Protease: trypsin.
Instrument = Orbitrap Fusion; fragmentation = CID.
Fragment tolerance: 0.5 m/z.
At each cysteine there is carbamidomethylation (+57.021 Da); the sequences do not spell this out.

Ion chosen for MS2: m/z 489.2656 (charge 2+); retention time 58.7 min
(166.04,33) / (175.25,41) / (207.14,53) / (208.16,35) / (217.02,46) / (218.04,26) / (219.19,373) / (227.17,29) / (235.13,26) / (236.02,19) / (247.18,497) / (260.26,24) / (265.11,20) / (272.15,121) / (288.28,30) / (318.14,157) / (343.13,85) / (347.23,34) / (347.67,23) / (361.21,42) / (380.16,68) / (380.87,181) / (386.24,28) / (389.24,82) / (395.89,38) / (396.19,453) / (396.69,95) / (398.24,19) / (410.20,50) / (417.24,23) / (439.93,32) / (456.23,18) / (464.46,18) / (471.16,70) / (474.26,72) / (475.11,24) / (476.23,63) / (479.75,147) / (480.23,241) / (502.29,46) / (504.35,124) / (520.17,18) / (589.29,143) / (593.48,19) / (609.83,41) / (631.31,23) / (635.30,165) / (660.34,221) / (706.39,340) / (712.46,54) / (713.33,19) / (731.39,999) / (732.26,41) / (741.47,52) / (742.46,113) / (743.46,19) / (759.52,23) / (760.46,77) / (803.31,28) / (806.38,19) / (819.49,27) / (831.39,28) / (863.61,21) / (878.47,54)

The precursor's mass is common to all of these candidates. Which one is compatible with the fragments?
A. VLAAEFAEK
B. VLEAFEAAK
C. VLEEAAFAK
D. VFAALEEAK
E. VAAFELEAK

Option D.

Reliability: 0.99
Assignments:
ion	m/z
y3	347.23
y4	476.23
y5	589.29
y6	660.34
y7	731.39
y8	878.47
b2	247.18
b3	318.14
b4	389.24
b5	502.29
b6	631.31
b7	760.46
b8	831.39
b7-H2O	742.46
a2	219.19
a4	361.21
a5	474.26
precursor-H2O²⁺	480.23
y7 M+1	732.26
b7-H2O M+1	743.46